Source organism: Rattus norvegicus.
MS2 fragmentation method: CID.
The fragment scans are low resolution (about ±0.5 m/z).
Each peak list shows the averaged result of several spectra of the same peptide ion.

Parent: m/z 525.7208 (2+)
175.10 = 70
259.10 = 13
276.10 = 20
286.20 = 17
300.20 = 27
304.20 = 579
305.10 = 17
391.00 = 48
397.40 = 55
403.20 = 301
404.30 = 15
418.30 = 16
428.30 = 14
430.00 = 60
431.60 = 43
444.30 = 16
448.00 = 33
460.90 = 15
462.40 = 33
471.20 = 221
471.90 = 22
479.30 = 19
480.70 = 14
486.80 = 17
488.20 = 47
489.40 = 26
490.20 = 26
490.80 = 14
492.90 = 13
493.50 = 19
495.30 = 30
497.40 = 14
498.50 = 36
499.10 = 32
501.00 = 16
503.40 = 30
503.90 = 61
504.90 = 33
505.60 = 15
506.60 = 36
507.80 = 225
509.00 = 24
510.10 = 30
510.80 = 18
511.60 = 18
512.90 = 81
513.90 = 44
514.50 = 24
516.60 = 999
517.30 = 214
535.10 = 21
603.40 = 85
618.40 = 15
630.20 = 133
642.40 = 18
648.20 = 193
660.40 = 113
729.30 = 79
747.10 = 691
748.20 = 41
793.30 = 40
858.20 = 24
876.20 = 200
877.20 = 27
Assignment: C(pyrocam)C(cam)SGSLVER (99%)
PTMs: cyclised carbamidomethylation on C1 and carbamidomethylation on C2
Calculated monoisotopic mass: 1049.4270 Da
Intensity explained: 66%
Cleavages seen: 6 of 8
From protein: Albumin (Alb, P02770)
Protein positions: 500-508
Organism: Rattus norvegicus
Annotation: 175.10 y1, 276.10 a2, 304.20 y2, 391.00 b3, 403.20 y3, 404.30 y3 iso1, 430.00 b4-H2O, 448.00 b4, 516.60 p-H2O 2+, 535.10 b5, 603.40 y5, 630.20 b6-H2O, 648.20 b6, 660.40 y6, 747.10 b7 or y7, 858.20 b8-H2O, 876.20 b8, 877.20 b8 iso1